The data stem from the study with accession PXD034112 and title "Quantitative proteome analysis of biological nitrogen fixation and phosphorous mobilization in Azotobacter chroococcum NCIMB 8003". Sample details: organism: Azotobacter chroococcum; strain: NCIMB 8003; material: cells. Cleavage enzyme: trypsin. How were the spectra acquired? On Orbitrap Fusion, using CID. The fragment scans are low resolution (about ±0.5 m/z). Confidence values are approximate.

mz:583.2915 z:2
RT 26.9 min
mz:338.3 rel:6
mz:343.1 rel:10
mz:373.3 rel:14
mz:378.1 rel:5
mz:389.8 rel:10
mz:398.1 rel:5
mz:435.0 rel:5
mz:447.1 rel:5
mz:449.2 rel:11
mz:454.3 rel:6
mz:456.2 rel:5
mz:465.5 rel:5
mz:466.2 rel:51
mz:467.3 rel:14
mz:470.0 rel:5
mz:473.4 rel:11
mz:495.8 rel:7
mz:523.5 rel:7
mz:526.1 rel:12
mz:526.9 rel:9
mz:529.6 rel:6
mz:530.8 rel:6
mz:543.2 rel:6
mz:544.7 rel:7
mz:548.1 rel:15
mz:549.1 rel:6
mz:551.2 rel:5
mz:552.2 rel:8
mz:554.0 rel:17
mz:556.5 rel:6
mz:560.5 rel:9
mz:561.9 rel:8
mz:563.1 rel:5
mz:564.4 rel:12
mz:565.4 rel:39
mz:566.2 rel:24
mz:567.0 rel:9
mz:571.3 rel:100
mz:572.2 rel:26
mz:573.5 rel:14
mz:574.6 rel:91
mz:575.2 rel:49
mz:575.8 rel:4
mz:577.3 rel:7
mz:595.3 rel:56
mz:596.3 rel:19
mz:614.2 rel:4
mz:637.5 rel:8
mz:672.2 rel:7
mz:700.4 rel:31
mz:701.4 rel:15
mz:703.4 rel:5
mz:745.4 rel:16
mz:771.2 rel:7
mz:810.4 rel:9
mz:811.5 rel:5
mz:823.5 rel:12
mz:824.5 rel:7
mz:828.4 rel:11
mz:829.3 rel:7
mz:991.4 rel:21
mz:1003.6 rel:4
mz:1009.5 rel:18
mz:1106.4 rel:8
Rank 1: RGELDEAGYR - 0.99
Mods: none
Theoretical neutral mass: 1164.5523 Da
Precursor mass error: +13.8 ppm
Share of listed intensity explained: 61%
Measured neutral mass: 1164.568 Da
Residues the ladder does not order: G2-E3, A7-G8
Marked peaks: 338.3 -> y2 | 466.2 -> y4 | 595.3 -> y5 | 823.5 -> y7 | 1009.5 -> y9 | 343.1 -> b3 | 456.2 -> b4 | 571.3 -> b5 | 700.4 -> b6 | 828.4 -> b8 | 991.4 -> b9 | 378.1 -> y3-NH3 | 449.2 -> y4-NH3 | 577.3 -> y5-H2O | 810.4 -> b8-H2O | 574.6 -> prec-H2O^2 | 575.2 -> prec-NH3^2 | 467.3 -> y4 13C | 572.2 -> b5 13C | 596.3 -> y5 13C | 701.4 -> b6 13C | 824.5 -> y7 13C | 829.3 -> b8 13C